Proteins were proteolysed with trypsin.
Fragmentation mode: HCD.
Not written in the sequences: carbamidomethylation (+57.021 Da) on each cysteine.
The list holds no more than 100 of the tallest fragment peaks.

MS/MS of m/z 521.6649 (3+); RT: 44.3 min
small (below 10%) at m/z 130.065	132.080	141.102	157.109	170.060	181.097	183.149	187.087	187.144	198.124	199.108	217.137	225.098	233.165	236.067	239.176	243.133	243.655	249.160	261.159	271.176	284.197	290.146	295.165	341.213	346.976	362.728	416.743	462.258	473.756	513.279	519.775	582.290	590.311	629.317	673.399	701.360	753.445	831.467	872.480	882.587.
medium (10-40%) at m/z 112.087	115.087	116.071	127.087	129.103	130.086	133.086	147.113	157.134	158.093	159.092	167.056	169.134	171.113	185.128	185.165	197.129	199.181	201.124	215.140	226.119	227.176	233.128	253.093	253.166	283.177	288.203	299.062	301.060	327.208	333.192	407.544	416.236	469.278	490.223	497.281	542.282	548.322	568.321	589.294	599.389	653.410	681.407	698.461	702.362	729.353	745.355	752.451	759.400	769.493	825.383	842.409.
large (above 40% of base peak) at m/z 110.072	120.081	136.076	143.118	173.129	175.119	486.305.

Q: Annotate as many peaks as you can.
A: 112.09 imm. R-17, 157.11 y1-18, 158.09 y1-17, 175.12 y1, 243.66 y4^2, 271.18 y2-17, 288.20 y2, 469.28 y4-17, 486.31 y4, 497.28 b4, 568.32 b5, 599.39 y5, 653.41 a6, 681.41 b6, 698.46 y6, 769.49 y7, 882.59 y8

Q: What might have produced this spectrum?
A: RKPDALIAVLPTLR
Estimated confidence: 0.99
Lower-ranked matches: -

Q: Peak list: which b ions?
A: b4, b5 and b6.

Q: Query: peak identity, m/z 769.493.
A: The ion y7 accounts for m/z 769.493: the last 7 residues (AVLPTLR), charge 1+.

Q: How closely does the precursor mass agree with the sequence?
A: +3.9 ppm, based on a calculated m/z of 521.6629.

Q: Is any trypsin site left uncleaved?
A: Missed after R1; count 1.